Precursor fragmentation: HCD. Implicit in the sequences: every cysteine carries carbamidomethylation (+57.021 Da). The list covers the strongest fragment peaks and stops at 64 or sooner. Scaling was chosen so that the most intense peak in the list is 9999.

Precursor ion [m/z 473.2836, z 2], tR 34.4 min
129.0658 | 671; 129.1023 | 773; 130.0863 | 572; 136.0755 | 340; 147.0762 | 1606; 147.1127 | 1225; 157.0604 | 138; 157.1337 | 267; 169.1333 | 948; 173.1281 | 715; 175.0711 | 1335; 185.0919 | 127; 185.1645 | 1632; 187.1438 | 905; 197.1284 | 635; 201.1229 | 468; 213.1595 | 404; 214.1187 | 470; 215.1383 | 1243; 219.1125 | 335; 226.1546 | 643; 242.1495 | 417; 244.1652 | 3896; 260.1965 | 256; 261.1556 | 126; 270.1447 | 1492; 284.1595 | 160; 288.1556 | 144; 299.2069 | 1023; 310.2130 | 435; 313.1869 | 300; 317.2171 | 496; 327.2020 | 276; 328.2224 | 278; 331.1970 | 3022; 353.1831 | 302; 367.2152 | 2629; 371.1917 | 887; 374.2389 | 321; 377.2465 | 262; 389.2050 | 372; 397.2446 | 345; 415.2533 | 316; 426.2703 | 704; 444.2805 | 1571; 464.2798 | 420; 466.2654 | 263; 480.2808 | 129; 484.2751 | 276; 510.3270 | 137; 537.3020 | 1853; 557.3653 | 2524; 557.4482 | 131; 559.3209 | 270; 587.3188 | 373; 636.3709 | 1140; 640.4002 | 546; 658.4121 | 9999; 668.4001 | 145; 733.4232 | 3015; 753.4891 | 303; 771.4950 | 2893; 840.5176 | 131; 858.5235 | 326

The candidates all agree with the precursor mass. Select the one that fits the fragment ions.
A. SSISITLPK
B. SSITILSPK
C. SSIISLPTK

B, i.e. SSITILSPK.

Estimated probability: 0.99
Marked peaks: 147.11 (y1), 244.17 (y2), 331.20 (y3), 444.28 (y4), 557.37 (y5), 658.41 (y6), 771.50 (y7), 858.52 (y8), 175.07 (b2), 288.16 (b3), 389.21 (b4), 129.10 (y1-18), 130.09 (y1-17), 226.15 (y2-18), 313.19 (y3-18), 426.27 (y4-18), 640.40 (y6-18), 753.49 (y7-18), 377.25 (y7-18(2+)), 840.52 (y8-18), 157.06 (b2-18), 270.14 (b3-18), 371.19 (b4-18), 484.28 (b5-18), 147.08 (a2), 464.28 (p-18(2+)), 173.13 (int(SI-28)), 185.09 (int(SP)), 187.14 (int(IT-28)), 197.13 (int(IT-18)), 201.12 (int(SI)), 215.14 (int(IT)), 310.21 (int(ITI-18)), 328.22 (int(ITI)), 415.25 (int(SITI))